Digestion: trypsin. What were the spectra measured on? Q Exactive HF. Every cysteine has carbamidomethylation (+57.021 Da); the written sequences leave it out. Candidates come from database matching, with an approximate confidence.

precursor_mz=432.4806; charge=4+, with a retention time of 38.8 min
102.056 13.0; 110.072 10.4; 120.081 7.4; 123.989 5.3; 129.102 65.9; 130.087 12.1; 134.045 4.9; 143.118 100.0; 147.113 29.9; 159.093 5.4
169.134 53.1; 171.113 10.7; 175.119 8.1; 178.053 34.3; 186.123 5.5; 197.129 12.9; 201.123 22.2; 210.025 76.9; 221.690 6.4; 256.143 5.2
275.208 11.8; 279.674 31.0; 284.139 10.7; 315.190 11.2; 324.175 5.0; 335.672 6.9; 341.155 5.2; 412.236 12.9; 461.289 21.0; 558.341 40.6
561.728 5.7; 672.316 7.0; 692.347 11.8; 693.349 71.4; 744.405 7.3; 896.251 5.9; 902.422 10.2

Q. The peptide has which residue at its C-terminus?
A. Lysine, written K.

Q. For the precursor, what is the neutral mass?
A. With 1.00728 as the proton mass, (m/z − 1.00728) × 4 = 1725.893 Da.

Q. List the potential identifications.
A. PVTEKDLAEDAPWKK (confidence 99%)

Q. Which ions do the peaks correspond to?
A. 147.113: y1 | 275.208: y2 | 461.289: y3 | 558.341: y4 | 279.674: y4^2+ | 315.190: y5^2+ | 744.405: y6 | 197.129: b2 | 335.672: b6^2+ | 129.102: y1-H2O | 130.087: y1-NH3 | 169.134: a2 | 412.236: internal PWK | 102.056: E immonium | 159.093: W immonium

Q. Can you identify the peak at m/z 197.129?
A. The ion observed at m/z 197.129 is b2. It represents the first 2 residues (PV), charge 1+.

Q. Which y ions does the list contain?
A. y1, y2, y3, y4, y5 and y6.

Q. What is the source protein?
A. Filamin-B (FLNB, O75369), residues 2 to 16.

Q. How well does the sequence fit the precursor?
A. Expected m/z 432.4807; deviation -0.3 ppm.